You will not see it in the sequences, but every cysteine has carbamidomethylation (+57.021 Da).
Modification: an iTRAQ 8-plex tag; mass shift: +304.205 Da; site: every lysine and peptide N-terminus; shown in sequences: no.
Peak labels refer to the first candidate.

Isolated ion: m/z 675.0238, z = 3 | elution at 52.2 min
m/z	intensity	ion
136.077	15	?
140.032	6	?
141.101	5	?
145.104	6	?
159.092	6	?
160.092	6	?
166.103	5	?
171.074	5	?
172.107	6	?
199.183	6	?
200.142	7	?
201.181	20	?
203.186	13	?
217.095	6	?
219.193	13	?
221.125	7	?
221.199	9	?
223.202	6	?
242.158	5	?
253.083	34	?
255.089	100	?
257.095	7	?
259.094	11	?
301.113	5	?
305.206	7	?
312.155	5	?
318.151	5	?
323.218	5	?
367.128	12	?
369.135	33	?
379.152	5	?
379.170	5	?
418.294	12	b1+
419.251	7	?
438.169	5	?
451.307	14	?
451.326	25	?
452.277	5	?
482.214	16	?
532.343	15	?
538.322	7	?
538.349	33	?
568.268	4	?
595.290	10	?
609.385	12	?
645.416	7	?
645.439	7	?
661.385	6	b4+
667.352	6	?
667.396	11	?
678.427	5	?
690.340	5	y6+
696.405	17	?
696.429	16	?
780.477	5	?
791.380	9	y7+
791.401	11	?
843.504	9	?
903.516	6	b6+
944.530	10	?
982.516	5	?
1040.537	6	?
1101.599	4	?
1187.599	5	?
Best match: LAGDLEESITGLEESR
Match confidence: 85%
Mods: only the fixed ones
Chemical formula: C78[13C]7H143N22[15N]O33
Monoisotopic mass: 2022.0424 Da
Intensity explained: 5%
Cleavages seen: 5 of 15

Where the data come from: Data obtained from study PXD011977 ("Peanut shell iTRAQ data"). The sample comes from Arachis hypogaea. Sample details: run type: fraction series; material: shell; extract: high-pH reversed-phase peptide fraction; itraq channels: mixed treatment conditions. The digesting enzyme was trypsin. Data were collected on TripleTOF 5600.